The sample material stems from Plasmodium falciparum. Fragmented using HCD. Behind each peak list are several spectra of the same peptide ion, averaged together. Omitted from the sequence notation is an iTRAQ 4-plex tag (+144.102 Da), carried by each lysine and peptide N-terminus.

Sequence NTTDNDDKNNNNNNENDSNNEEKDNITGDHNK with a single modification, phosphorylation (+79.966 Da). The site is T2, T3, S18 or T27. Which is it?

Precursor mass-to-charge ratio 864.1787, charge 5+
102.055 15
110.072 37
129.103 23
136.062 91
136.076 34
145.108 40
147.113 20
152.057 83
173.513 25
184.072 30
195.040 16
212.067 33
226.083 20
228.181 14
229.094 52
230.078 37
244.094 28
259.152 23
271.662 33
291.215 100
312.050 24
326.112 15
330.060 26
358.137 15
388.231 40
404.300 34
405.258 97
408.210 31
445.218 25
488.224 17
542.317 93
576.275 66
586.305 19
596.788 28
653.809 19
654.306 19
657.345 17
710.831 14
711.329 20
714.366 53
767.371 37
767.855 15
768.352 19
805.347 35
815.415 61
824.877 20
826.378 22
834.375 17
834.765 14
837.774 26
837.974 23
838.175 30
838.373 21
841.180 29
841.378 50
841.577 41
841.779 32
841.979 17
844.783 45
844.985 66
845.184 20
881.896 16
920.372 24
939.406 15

The modification is on S18: NTTDNDDKNNNNNNENDS[Phospho]NNEEKDNITGDHNK. The evidence from y6²⁺ at 408.210 and y6 at 815.415 fits S18 and not T27. S18, not T3, is consistent with b4 at 576.275, b8²⁺ at 596.788 and b6 at 805.347. Agreement with b4 at 576.275, b8²⁺ at 596.788 and b6 at 805.347 is found for S18 but not for T2.

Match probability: 95%
Peaks accounted for:
- 102.055: imm. E
- 110.072: imm. H
- 145.108: tag ion
- 259.152: b1
- 271.662: y3²⁺
- 291.215: y1
- 358.137: int. NNE
- 388.231: y2-NH3
- 405.258: y2
- 408.210: y6²⁺
- 542.317: y3
- 576.275: b4
- 596.788: b8²⁺
- 653.809: b9²⁺
- 654.306: b9²⁺ 13C
- 657.345: y4
- 710.831: b10²⁺
- 711.329: b10²⁺ 13C
- 714.366: y5
- 767.855: b11²⁺
- 768.352: b11²⁺ 13C
- 805.347: b6
- 815.415: y6
- 824.877: b12²⁺
- 881.896: b13²⁺
- 920.372: b7